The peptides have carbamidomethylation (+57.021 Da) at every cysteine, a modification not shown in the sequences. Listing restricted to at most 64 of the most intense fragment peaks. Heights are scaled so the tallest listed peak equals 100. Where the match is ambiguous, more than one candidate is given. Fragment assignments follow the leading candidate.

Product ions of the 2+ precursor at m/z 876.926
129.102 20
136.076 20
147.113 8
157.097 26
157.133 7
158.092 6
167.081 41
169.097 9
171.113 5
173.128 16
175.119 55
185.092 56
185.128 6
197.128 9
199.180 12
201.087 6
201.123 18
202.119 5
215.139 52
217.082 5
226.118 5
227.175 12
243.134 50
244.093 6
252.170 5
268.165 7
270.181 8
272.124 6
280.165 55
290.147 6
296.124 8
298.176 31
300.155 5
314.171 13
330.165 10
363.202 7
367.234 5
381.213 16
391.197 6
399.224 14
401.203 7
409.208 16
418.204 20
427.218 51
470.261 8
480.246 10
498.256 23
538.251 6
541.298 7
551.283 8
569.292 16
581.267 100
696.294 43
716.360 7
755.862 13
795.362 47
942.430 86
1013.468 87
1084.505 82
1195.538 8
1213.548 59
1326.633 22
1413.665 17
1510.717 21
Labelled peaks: 136.076 Imm-Y | 157.097 internal-PS-CO | 158.092 y1-NH3 | 167.081 internal-PS-H2O | 173.128 internal-SL-CO | 175.119 y1 | 185.092 internal-PS | 201.087 internal-EA | 201.123 internal-SL | 215.139 a2 | 243.134 b2 | 244.093 internal-GAD | 272.124 internal-EAA | 280.165 internal-PSL-H2O | 290.147 y2 | 298.176 internal-PSL | 314.171 internal-LEA | 330.165 internal-SLE | 399.224 a4 | 401.203 internal-SLEA | 409.208 b4-H2O | 418.204 y4 | 427.218 b4 | 498.256 internal-PSLEA | 569.292 internal-PSLEAA | 581.267 y5 | 696.294 y6 | 755.862 y14 2+ | 795.362 y7 | 942.430 y8 | 1013.468 y9 | 1084.505 y10 | 1195.538 y11-H2O | 1213.548 y11 | 1326.633 y12 | 1413.665 y13 | 1510.717 y14
Sequence: IEPSLEAAFVDYGADR 99%
Modifications: none | Formula: C78H117N19O27 | Calculated mass: 1751.8366 Da | Matched intensity: 85% | Source protein: Ribonuclease E (rne, B6EIZ2) | Protein positions: 49-64 | Order not fixed by the main ion series: I1-E2, G13-A14

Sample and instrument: The sample material stems from Aliivibrio salmonicida LFI1238. Sample details: strain: LFI1238; medium: minimal medium with 1% beta-chitin as sole carbon source; time: mid-exponential phase. Digestion was done with trypsin. The instrument was Q Exactive, and the fragmentation method was HCD.